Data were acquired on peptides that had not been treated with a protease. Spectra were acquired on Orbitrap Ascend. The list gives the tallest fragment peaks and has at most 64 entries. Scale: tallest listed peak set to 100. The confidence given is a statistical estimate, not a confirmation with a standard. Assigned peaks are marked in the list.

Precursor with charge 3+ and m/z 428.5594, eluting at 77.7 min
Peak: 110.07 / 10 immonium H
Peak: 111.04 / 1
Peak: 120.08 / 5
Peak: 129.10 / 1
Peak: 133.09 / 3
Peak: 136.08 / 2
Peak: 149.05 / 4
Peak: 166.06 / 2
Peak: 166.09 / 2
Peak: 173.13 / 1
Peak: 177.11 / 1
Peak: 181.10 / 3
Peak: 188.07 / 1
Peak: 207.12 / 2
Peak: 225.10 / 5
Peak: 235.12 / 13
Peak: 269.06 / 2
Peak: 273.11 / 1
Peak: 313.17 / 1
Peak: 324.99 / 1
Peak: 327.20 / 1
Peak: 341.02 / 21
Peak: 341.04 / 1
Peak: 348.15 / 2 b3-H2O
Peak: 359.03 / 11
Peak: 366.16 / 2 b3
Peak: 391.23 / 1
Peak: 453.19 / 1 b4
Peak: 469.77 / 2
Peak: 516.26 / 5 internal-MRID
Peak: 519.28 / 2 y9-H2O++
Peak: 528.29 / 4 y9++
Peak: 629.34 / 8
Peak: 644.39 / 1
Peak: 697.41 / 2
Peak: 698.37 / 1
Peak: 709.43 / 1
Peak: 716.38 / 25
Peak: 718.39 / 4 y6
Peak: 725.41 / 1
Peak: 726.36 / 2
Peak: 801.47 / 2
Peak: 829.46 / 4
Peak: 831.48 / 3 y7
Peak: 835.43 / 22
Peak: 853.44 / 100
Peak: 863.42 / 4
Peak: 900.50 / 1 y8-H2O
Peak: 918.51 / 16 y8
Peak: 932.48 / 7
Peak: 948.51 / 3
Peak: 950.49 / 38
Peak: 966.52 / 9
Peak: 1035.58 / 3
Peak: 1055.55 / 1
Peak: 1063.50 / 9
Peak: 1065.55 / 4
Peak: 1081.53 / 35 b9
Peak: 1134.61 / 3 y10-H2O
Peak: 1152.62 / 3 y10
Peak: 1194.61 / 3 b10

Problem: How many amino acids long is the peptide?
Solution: The peptide has 11 residues.

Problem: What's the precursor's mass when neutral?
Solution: Subtract 1.00728 from the m/z and multiply the result by 3: 1282.656 Da.

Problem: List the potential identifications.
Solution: MPHSIMRIDIA
Estimated probability: 0.99